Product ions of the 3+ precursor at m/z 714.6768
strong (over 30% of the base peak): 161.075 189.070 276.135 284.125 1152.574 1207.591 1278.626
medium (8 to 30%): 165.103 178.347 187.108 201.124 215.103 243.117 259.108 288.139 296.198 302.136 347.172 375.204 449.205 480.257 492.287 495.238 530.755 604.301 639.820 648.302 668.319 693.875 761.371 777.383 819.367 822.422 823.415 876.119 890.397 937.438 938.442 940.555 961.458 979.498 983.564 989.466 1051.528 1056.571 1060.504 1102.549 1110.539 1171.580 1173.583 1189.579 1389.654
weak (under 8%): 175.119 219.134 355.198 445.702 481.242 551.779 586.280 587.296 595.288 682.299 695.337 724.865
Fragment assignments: 161.075 (a2); 189.070 (b2); 201.124 (y2-H2O); 219.134 (y2); 284.125 (VDS-H2O internal); 288.139 (b3); 302.136 (VDS internal); 347.172 (FQA internal); 375.204 (VFQ internal); 449.205 (DSVF internal); 481.242 (y10-H2O^2); 595.288 (y12-H2O^2); 604.301 (y12^2); 639.820 (y13^2); 695.337 (y14-NH3^2); 777.383 (y15^2); 979.498 (y10); 1110.539 (y11); 1189.579 (y12-H2O); 1207.591 (y12); 1278.626 (y13); 1389.654 (y14-NH3)
Peptide candidates: {"GMVDSVFQAPMGTGTHHAVLS": 0.90}
Modifications: none
Formula: C92H144N26O29S2
Theoretical neutral mass: 2141.0034 Da
Intensity explained: 48%
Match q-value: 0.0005
Measured neutral mass: 2141.009 Da
Order taken from the database: G1-M2, D4-V6, F7-Q8, G12-V19, L20-S21

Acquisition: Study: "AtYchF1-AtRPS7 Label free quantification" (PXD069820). This sample is of Arabidopsis thaliana origin. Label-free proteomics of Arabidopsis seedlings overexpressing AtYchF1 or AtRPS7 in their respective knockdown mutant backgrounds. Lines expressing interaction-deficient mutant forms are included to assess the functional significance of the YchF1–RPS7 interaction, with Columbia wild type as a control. Sample conditions: material: whole seedlings; time: 11 days old. Digestion was done with trypsin. Setup: Orbitrap Fusion Lumos, HCD.